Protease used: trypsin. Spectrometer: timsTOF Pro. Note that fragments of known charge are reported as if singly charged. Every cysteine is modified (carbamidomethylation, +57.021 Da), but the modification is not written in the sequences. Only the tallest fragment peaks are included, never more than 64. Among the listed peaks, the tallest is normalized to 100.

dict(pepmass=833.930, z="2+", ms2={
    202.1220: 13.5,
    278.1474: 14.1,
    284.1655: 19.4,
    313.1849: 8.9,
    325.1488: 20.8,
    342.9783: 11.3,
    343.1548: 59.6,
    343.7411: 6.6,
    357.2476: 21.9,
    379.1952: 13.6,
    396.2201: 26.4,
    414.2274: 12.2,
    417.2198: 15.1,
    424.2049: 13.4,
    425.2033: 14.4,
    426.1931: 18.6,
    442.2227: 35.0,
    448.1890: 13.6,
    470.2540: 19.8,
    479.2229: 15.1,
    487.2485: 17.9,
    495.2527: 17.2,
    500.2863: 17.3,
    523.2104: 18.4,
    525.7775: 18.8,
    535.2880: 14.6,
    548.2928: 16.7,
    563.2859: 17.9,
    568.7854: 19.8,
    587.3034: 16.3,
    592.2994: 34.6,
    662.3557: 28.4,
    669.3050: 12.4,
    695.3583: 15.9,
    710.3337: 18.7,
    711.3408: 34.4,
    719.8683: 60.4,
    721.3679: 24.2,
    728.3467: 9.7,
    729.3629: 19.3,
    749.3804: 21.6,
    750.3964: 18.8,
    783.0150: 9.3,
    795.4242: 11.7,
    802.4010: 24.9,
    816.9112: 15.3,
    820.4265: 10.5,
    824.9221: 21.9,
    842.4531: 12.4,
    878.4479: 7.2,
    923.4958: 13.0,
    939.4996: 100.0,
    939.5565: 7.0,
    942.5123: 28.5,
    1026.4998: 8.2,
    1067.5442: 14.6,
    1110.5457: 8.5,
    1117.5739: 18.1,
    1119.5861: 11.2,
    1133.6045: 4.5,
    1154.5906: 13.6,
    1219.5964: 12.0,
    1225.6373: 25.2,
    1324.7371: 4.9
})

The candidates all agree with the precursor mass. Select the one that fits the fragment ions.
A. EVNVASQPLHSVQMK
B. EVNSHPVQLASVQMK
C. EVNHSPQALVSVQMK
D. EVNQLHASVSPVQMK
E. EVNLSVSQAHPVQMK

Answer: A, EVNVASQPLHSVQMK. b and y ions matched to peaks: 11 for A, 3 for B, 3 for C, 4 for D and 3 for E.

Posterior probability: 0.99
Fragment assignments: y2 at 278.1474, y5 at 592.2994, y6 at 729.3629, y7 at 842.4531, y8 at 939.4996, y8^2 at 470.2540, y9 at 1067.5442, y10 at 1154.5906, y11 at 1225.6373, y13^2 at 719.8683, b3 at 343.1548, b4 at 442.2227, b7 at 728.3467, b13^2 at 695.3583, y9-17^2 at 525.7775, y10-18^2 at 568.7854, b3-18 at 325.1488, b4-17 at 425.2033, b5-18 at 495.2527, b7-18 at 710.3337, b7-17 at 711.3408, p-18^2 at 824.9221, internal-VNV at 313.1849, internal-PLHSVQ at 662.3557